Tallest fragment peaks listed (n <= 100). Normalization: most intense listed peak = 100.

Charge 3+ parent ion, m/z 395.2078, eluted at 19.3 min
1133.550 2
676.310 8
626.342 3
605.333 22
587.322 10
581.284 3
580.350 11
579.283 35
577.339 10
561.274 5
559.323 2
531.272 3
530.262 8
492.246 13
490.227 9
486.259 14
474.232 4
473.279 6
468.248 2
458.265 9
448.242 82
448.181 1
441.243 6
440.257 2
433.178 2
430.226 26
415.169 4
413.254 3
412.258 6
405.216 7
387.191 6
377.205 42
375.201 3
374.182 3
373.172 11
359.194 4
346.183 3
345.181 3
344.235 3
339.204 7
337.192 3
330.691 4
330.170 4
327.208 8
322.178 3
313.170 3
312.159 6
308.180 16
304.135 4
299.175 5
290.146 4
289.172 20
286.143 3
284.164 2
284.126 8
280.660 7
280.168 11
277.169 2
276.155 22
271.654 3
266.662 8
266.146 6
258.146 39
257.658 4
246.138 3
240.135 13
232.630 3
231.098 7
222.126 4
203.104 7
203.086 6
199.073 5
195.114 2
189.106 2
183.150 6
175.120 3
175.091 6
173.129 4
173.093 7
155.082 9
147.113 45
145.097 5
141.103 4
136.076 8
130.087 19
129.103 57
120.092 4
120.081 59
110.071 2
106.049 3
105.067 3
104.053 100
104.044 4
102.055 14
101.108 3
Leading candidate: FKESLMATEK [99%]
Monoisotopic mass: 1182.5955 Da
Mass error: +5.2 ppm
Cleavages seen: 8 of 9
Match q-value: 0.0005
Protein match: Cytochrome c oxidase subunit 13, mitochondrial (COX13, P32799)
Order not shown by the fragments: K2-E3
Explained peaks:
y1 147.113
y2 276.155
y3 377.205
y3++ 189.106
y4 448.242
y5 579.283
y5++ 290.146
y9+++ 346.183
b3 405.216
b4 492.246
b5 605.333
y1-H2O 129.103
y1-NH3 130.087
y2-H2O 258.146
y3-H2O 359.194
y5-H2O 561.274
b4-H2O 474.232
b5-H2O 587.322
a5 577.339
int. AT-CO 145.097
int. AT-H2O 155.082
int. AT 173.093
int. MA-CO 175.091
int. MA 203.086
int. TE-CO 203.104
int. TE 231.098
int. MAT 304.135
int. ESL-H2O 312.159
int. ESL 330.170
int. KES 345.181
int. MATE 433.178
int. KESL 458.265
imm K 101.108
imm E 102.055
imm M 104.053
imm F 120.081

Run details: Organism(s): Saccharomyces cerevisiae. Recorded for this sample: material: mitochondria; genotype: fmp40 deletion; method: Orbitrap Exploris 480, DDA positive mode. Proteolysis: trypsin. Fragmentation = HCD.